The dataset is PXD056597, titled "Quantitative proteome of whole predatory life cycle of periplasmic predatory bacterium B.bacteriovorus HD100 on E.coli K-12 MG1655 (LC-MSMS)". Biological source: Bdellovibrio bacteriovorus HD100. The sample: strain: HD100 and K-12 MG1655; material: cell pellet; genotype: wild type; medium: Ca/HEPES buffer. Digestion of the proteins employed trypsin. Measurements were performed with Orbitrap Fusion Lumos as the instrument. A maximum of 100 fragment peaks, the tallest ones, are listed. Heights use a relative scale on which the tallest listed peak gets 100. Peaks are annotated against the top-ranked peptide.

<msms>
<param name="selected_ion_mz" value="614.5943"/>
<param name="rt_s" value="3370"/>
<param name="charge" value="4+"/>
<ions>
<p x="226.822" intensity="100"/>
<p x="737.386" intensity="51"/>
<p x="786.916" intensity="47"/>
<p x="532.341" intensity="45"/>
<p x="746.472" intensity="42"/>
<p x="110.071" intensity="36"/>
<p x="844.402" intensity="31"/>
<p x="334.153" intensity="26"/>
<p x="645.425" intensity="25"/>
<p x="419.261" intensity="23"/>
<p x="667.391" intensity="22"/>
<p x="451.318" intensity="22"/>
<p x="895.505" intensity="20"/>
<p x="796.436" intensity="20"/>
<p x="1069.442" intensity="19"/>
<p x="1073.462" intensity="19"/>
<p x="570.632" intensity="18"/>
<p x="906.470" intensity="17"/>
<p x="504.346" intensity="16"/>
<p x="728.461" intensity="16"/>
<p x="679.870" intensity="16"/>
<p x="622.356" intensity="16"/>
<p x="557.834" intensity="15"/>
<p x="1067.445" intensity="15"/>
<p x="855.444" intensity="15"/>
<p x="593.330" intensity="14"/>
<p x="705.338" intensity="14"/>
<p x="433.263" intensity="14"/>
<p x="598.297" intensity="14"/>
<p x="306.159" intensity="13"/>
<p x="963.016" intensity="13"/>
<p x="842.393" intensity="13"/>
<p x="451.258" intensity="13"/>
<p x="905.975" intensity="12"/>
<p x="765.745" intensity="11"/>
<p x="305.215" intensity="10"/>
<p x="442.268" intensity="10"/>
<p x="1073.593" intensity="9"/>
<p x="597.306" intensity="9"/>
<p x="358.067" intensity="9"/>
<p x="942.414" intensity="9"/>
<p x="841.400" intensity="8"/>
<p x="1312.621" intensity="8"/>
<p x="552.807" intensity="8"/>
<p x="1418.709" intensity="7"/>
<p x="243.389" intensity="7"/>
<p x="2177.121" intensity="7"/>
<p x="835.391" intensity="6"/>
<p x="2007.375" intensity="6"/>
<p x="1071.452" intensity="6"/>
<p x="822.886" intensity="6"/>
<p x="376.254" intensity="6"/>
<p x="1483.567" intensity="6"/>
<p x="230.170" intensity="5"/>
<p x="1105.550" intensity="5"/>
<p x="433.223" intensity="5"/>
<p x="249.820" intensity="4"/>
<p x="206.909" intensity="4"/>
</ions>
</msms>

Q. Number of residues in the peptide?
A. Its length is 17 residues.

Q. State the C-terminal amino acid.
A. It is leucine or isoleucine (L/I).

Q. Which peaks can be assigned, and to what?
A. y7++ 557.834, y8++ 622.356, y9++ 679.870, y10++ 737.386, y11++ 786.916, y12++ 855.444, y12+++ 570.632, y13++ 905.975, b2 419.261, b3 532.341, b4 645.425, b5 746.472, b6++ 442.268, b5-H2O 728.461, b6-H2O++ 433.263, a3 504.346, imm. H 110.071, cleaved tag 305.215, y13++ M+1 906.470

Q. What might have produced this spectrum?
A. [+304.2071]-GGILTHVDDEERHK[+304.2071]AGI
Confidence in the match: 0.99

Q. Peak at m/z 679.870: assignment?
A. m/z 679.870, ion y9++, the last 9 residues (DEERHKAGI), charge 2+.

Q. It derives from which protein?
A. NADH-quinone oxidoreductase subunit I (nuoI, Q6MIR9), residues 158 to 174.

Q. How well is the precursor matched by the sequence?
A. Computed m/z 614.5942, giving +0.2 ppm error.

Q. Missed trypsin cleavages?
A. Count: 2. Location: after R12 and K14.